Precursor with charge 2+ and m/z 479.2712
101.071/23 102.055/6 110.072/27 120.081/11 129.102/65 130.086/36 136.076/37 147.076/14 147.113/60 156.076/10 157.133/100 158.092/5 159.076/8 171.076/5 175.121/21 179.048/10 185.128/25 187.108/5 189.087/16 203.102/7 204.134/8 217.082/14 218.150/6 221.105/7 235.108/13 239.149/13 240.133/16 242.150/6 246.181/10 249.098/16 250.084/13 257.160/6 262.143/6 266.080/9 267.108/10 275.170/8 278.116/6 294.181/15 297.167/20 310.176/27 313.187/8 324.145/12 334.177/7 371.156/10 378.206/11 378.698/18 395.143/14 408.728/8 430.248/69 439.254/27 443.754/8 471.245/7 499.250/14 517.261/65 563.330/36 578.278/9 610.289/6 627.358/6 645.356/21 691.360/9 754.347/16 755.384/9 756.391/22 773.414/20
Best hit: AIQKPGTDK
Assignment confidence: 0.99
PTMs: none
Precursor mass error: -1.3 ppm
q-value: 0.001
Residues the ladder does not order: P5-D8
Fragment ions: immonium Q 101.071 | y1-H2O 129.102 | y1-NH3 130.086 | y1 147.113 | a2 157.133 | b2 185.128 | b3 313.187 | internal PGTD 371.156 | y7-H2O++ 378.206 | y7-NH3++ 378.698 | y8++ 443.754 | y5-H2O 499.250 | y5 517.261 | y6 645.356 | y7-NH3 756.391 | y7 773.414

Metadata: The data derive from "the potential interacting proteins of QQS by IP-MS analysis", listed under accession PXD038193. Sample: Arabidopsis thaliana. Sample details: material: anthers; time: flower stage 12-15; genotype: wild type; extract: anti-FLAG immunoprecipitation. Protein cleavage by trypsin. The spectra come from LTQ, and fragmentation was by HCD.